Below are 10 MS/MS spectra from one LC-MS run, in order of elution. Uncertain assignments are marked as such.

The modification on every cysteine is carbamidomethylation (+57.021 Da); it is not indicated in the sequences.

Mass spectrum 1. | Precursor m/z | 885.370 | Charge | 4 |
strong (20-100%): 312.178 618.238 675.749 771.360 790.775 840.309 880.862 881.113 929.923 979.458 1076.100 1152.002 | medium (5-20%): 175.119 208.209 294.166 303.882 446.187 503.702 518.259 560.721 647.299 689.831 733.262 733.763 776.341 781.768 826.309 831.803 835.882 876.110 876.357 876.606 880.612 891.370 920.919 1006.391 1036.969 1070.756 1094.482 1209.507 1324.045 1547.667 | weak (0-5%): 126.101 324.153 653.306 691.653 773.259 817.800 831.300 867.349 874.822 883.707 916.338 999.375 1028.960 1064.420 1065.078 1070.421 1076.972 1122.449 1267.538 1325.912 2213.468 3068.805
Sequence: HRSHEEDDNDDDDVSTEYGHQAHRHQDHR as its M+1 isotope
Confidence: confident, 99%
Peak labels: y2 at 312.178; y15^2+ at 929.923; p-NH3^4+ isotope at 881.113; b13^2+ at 790.775; p-NH3^4+ at 880.862; b27^3+ at 1076.100; b14^2+ at 840.309; b11^2+ at 675.749; y12^2+ at 771.360; y19^2+ at 1152.002; y16^2+ at 979.458; b10^2+ at 618.238; b8^2+ at 503.702; y17^2+ at 1036.969; p-H2O^4+ at 880.612; y18^2+ at 1094.482; b12^2+ isotope at 733.763; b9^2+ at 560.721; b2 at 294.166; y15-H2O^2+ at 920.919; b13-H2O^2+ at 781.768; b7^2+ at 446.187; b12^2+ at 733.262; y11^2+ at 689.831; y1 at 175.119; b8 at 1006.391; y20^2+ at 1209.507; y13^2+ at 835.882; y22^2+ at 1324.045; b7 at 891.370; b14-NH3^2+ at 831.803; b5 at 647.299; b6 at 776.341; b4 at 518.259; b5^2+ at 324.153; b15-H2O^2+ at 874.822; y16^3+ at 653.306; b14-H2O^2+ at 831.300; y17^3+ at 691.653

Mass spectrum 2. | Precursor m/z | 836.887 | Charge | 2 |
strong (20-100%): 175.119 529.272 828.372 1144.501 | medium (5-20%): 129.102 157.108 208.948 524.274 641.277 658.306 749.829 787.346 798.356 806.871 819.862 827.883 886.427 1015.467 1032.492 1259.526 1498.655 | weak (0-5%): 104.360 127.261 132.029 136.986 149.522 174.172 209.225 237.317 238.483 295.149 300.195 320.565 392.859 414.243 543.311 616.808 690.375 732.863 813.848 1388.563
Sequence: RKEDEVEEW(+31.99)QHR
Confidence: fairly confident, 85%
Alternatives: something else (doubtful, 15%)
Peak labels: p-NH3^2+ at 828.372; b4 at 529.272; y1 at 175.119; y8 at 1144.501; b11 at 1498.655; p-H2O^2+ at 827.883; b8 at 1015.467; y5 at 787.346; b7 at 886.427; y9 at 1259.526; y1-H2O at 157.108; b11^2+ at 749.829; y10 at 1388.563; b3 at 414.243; y2-NH3 at 295.149

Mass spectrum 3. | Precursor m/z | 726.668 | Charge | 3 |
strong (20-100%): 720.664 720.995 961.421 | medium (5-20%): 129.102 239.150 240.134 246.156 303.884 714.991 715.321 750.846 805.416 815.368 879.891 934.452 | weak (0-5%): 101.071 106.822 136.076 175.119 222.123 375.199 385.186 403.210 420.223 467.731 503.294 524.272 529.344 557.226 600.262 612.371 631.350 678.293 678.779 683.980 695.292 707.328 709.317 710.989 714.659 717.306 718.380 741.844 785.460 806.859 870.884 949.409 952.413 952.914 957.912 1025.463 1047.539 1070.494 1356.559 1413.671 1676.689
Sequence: QKYEESQSELESSQKEAR, carrying a sodium ion in place of a proton (+21.982 Da) at an undetermined site
Confidence: fairly confident, 90%
Peak labels: p-NH3^3+ at 720.995; p-H2O^3+ at 720.664; y16^2+ at 961.421; y15^2+ at 879.891; b2-H2O at 239.150; y2 at 246.156; y14^2+ at 815.368; y13^2+ at 750.846; b2-NH3 at 240.134; y7 at 805.416; y8 at 934.452; y16-NH3^2+ at 952.914; y1 at 175.119; y7^2+ at 403.210; y6 at 718.380; b16-H2O^2+ at 957.912; y12^2+ at 707.328; y17^3+ at 683.980; y3 at 375.199; b3 at 420.223; y9 at 1047.539; imm. Y at 136.076; y15-H2O^2+ at 870.884; b11-H2O^2+ at 678.293; y5 at 631.350; y4 at 503.294; b11-NH3^2+ at 678.779; y16-H2O^2+ at 952.413; y17^2+ at 1025.463; b11-NH3 at 1356.559; y9^2+ at 524.272; y12 at 1413.671; y14-NH3^2+ at 806.859; a1 at 101.071; y13-H2O^2+ at 741.844; b9-H2O^2+ at 557.226; y8^2+ at 467.731

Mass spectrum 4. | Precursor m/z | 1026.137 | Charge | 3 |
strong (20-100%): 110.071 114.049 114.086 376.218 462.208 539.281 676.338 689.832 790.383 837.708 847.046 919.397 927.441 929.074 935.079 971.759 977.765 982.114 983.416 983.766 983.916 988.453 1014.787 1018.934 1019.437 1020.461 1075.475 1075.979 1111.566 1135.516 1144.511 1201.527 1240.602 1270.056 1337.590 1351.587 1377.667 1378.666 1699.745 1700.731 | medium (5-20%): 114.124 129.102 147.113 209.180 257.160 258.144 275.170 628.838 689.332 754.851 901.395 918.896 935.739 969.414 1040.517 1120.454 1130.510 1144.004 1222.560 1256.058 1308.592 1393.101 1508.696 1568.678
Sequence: SRW(+31.99)QQGNVFSCSVMHEALHNHYTQK
Confidence: fairly confident, 85%
Alternatives: something else (doubtful, 15%)
Peak labels: p-NH3^3+ at 1020.461; b16^2+ isotope at 983.916; y3 at 376.218; imm. H at 110.071; y10 at 1240.602; b16^2+ at 983.416; b18^2+ isotope at 1075.979; y9 at 1111.566; y7 at 927.441; b19^2+ isotope at 1144.511; y6 at 790.383; y11 isotope at 1378.666; b14 at 1699.745; y4 at 539.281; y15-NH3^2+ at 919.397; b3 at 462.208; y11 at 1377.667; b8 at 988.453; y5 at 676.338; y11^2+ isotope at 689.832; b9 at 1135.516; b17^2+ at 1018.934; b18^2+ at 1075.475; b15^2+ at 918.896; y12 at 1508.696; b10 at 1222.560; y8 at 1040.517; y2-NH3 at 258.144; y1-H2O at 129.102; b13 at 1568.678; y11^2+ at 689.332; y12^2+ at 754.851; y2 at 275.170; y2-H2O at 257.160; b23-NH3^2+ at 1393.101; b19^2+ at 1144.004; y1 at 147.113

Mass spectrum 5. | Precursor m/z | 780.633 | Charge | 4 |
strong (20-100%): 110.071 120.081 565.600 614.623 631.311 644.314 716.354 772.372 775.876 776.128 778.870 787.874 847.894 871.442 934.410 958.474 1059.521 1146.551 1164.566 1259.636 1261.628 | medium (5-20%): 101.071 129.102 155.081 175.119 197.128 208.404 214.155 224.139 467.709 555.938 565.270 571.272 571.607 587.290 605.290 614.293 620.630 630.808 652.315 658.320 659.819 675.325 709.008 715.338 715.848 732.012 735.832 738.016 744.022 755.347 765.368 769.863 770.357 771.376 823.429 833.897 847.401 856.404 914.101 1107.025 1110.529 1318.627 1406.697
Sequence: QLHEAHRDFGPASQHFLSTSVQGPWER as its M+2 isotope
Confidence: fairly confident, 90%
Peak labels: imm. H at 110.071; y10 at 1146.551; y6 at 772.372; y11 at 1259.636; y5 at 644.314; imm. F at 120.081; b14-H2O^2+ at 778.870; y8 at 958.474; y7 at 871.442; b21-H2O^2+ at 1164.566; y9 at 1059.521; b14^2+ at 787.874; p-NH3^4+ isotope at 776.128; b15-NH3^2+ at 847.894; p-NH3^4+ at 775.876; y12 at 1406.697; b15^3+ isotope at 571.607; y1 at 175.119; b15-H2O^2+ at 847.401; a2 at 214.155; y10-NH3^2+ at 565.270; b15^2+ at 856.404; y4 at 587.290; y6-NH3 at 755.347; b2-H2O at 224.139; b13-NH3^2+ at 715.338; b15^3+ at 571.272; a1 at 101.071; int GP at 155.081

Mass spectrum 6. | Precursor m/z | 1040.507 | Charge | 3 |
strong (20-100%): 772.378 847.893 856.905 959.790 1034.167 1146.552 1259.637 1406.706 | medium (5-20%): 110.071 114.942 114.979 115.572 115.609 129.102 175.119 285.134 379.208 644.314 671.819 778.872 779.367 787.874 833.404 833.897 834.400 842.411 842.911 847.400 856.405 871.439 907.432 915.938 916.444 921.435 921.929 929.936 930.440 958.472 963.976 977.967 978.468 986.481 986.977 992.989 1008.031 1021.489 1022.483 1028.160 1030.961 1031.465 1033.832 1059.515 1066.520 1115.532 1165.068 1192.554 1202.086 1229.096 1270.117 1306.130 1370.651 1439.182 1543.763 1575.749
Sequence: QLHEAHRDFGPASQHFLSTSVQGPWER as its M+2 isotope
Confidence: fairly confident, 95%
Peak labels: p-NH3^3+ at 1034.167; y11 at 1259.637; y10 at 1146.552; y12 at 1406.706; b15^2+ isotope at 856.905; b15-NH3^2+ at 847.893; y6 at 772.378; b15^2+ at 856.405; b16^2+ isotope at 930.440; y9 at 1059.515; y8 at 958.472; b24-NH3^2+ at 1306.130; imm. H at 110.071; y5 at 644.314; b14-NH3^2+ at 779.367; b17^2+ isotope at 986.977; p-H2O^3+ at 1033.832; y1 at 175.119; b16^2+ at 929.936; b17-NH3^2+ isotope at 978.468; b14^2+ at 787.874; y13 at 1543.763; b17^2+ at 986.481; b15-H2O^2+ at 847.400; y7 at 871.439; b17-NH3^2+ at 977.967; b20-NH3^2+ at 1115.532; y22^2+ at 1270.117; b14-H2O^2+ at 778.872; int HF at 285.134; b22-NH3^2+ at 1229.096; y17^2+ at 963.976; b3 at 379.208; b21-NH3^2+ at 1165.068; b12-NH3^2+ at 671.819; b18-NH3^2+ at 1021.489

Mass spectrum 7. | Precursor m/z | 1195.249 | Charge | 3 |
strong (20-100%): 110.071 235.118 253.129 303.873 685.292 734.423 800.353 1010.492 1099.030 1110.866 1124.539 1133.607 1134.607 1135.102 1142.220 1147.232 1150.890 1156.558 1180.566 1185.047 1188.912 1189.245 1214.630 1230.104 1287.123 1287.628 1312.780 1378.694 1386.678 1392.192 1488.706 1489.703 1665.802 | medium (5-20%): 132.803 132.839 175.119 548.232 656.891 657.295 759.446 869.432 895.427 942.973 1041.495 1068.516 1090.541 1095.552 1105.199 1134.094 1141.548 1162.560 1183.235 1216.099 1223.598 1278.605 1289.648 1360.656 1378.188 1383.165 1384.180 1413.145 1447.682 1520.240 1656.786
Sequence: IRTKPYPWGDGN(+0.98)HTLFHNSHVNPLPTGYEHP as its M+1 isotope
Confidence: fairly confident, 90%
Peak labels: b22^2+ isotope at 1287.628; p-NH3^3+ at 1189.245; y20^2+ at 1156.558; b12 at 1386.678; b24^2+ at 1392.192; imm. H at 110.071; b10 at 1214.630; y7 at 800.353; b22^2+ at 1287.123; b29^2+ at 1665.802; y19^2+ at 1099.030; b21^2+ at 1230.104; y9 at 1010.492; b20^2+ at 1180.566; p-H2O^3+ at 1188.912; y2 at 253.129; y10 at 1124.539; y6-H2O at 685.292; y2-H2O at 235.118; y21^2+ at 1185.047; b29-H2O^2+ at 1656.786; b24-H2O^2+ at 1383.165; b22-NH3^2+ at 1278.605; b18^2+ at 1068.516; b15^2+ at 869.432; y8-H2O at 895.427; y11 at 1223.598; y13 at 1447.682; b6 at 759.446; int PTGYE at 548.232; y12 at 1360.656; b16^2+ at 942.973

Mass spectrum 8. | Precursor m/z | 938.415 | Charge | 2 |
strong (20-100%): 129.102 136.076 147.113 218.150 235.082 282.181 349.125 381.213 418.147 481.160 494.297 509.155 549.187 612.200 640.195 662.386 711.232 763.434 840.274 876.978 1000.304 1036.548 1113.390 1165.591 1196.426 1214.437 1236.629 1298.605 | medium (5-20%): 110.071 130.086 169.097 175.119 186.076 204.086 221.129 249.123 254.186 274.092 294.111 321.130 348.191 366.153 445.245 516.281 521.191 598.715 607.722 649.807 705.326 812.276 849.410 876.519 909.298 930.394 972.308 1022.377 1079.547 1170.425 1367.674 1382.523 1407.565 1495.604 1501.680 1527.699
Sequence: HN(-17.03)NCMAECLTPAIYAK
Confidence: leaning, 70%
Alternatives: something else (doubtful, 30%)
Peak labels: y6 at 662.386; b4 at 509.155; y3 at 381.213; b7 at 840.274; b6 at 711.232; b5 at 640.195; b3 at 349.125; b10-H2O at 1196.426; y11 at 1236.629; b2 at 235.082; y2 at 218.150; y1-H2O at 129.102; b8 at 1000.304; b10 at 1214.437; y9 at 1036.548; y1 at 147.113; y7 at 763.434; y10 at 1165.591; b9 at 1113.390; imm. Y at 136.076; a4 at 481.160; int PAI at 282.181; y4 at 494.297; a5 at 612.200; int PA at 169.097; b12 at 1382.523; y1-NH3 at 130.086; y12 at 1367.674; y8 at 876.519; int PAIYA at 516.281; int AIY at 348.191; b13 at 1495.604; imm. H at 110.071; b10^2+ at 607.722; int PAIY at 445.245; b10-H2O^2+ at 598.715; y13 at 1527.699; a3 at 321.130; a7 at 812.276; a8 at 972.308

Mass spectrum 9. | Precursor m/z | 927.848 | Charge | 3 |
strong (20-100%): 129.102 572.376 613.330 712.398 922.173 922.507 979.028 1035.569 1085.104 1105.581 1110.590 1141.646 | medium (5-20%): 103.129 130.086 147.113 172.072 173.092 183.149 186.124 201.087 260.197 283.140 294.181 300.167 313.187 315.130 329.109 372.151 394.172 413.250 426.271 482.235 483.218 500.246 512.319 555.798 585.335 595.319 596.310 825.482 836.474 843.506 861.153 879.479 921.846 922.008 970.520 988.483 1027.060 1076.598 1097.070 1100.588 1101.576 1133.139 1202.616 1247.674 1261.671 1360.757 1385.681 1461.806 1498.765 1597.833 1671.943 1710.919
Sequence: HLPPRTIGYPWTLVYGTGKHGTSLK as its M+2 isotope
Confidence: fairly confident, 85%
Alternatives: something else (doubtful, 15%)
Peak labels: b9 at 1035.569; y1-H2O at 129.102; y14 at 1461.806; y12 at 1247.674; y2 at 260.197; y1 at 147.113; y13 at 1360.757; y1-NH3 at 130.086

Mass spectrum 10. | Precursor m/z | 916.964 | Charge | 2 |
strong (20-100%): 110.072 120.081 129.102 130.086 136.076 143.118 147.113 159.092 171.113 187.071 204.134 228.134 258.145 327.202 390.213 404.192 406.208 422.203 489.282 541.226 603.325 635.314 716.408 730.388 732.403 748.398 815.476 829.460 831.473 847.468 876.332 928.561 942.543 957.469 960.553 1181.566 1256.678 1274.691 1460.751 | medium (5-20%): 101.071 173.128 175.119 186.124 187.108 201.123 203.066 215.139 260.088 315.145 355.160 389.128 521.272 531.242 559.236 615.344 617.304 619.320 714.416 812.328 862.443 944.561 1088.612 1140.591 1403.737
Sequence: GLSDGEWQLVLNVW(+31.99)GK
Confidence: doubtful, 35%
Alternatives: GLSDGEW(+31.99)QLVLNVWGK (doubtful, 25%); something else (tentative, 40%)
The fragments leave the site open.
Peak labels for the leading candidate: a2 at 143.118; y2 at 204.134; y1-H2O at 129.102; b2 at 171.113; y10 at 1274.691; y6 at 748.398; y1 at 147.113; y3-H2O at 404.192; imm. W at 159.092; y5 at 635.314; y7 at 847.468; y8 at 960.553; b6-H2O at 541.226; int VLN at 327.202; y3 at 422.203; b3 at 258.145; y1-NH3 at 130.086; y12 at 1460.751; y2-H2O at 186.124; int SDG at 260.088; y2-NH3 at 187.108; y9 at 1088.612; y11 at 1403.737; int SDGE at 389.128; b6 at 559.236; y4 at 521.272; imm. Q at 101.071; b4-H2O at 355.160; a6 at 531.242

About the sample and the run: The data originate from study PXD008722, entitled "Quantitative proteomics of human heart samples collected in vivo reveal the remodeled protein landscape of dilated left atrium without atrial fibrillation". In terms of species, the sample is from Homo sapiens. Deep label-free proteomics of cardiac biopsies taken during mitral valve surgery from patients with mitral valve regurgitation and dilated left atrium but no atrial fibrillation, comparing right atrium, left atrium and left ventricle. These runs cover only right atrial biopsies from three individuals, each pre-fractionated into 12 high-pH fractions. Conditions of this sample: material: right atrium biopsy; clinical group: mitral valve regurgitation; fraction: 5. Enzyme used for proteolysis: trypsin. Fragmentation was carried out by HCD, with Q Exactive as the instrument.